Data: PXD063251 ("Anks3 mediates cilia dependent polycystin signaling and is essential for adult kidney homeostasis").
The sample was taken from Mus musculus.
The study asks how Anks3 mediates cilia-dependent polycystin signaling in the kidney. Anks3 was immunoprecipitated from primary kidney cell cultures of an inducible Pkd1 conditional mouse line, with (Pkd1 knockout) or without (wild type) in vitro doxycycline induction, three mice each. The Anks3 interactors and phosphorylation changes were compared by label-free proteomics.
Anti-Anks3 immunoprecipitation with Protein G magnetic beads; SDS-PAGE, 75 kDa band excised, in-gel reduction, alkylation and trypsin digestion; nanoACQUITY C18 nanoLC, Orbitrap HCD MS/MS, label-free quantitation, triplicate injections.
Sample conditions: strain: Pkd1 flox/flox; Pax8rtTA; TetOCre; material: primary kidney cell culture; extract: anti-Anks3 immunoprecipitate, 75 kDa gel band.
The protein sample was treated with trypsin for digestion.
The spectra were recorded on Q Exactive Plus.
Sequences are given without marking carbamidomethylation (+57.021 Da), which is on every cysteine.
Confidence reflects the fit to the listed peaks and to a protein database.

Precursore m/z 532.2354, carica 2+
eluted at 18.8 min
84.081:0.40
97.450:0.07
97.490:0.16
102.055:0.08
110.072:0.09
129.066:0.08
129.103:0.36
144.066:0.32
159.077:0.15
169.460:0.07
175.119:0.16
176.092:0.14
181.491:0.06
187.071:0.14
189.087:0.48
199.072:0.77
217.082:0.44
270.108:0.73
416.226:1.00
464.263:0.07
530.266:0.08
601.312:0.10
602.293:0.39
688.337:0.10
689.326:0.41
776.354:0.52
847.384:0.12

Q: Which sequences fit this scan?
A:
1. DTASSAN(deam)GPSR - 90%

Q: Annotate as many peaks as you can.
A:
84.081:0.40 ?
97.450:0.07 ?
97.490:0.16 ?
102.055:0.08 ?
110.072:0.09 ?
129.066:0.08 ?
129.103:0.36 ?
144.066:0.32 ?
159.077:0.15 int AS
169.460:0.07 ?
175.119:0.16 y1
176.092:0.14 ?
181.491:0.06 ?
187.071:0.14 int AN(deam)
189.087:0.48 a2
199.072:0.77 b2-H2O
217.082:0.44 b2
270.108:0.73 b3-H2O
416.226:1.00 y4
464.263:0.07 ?
530.266:0.08 ?
601.312:0.10 ?
602.293:0.39 y6
688.337:0.10 ?
689.326:0.41 y7
776.354:0.52 y8
847.384:0.12 y9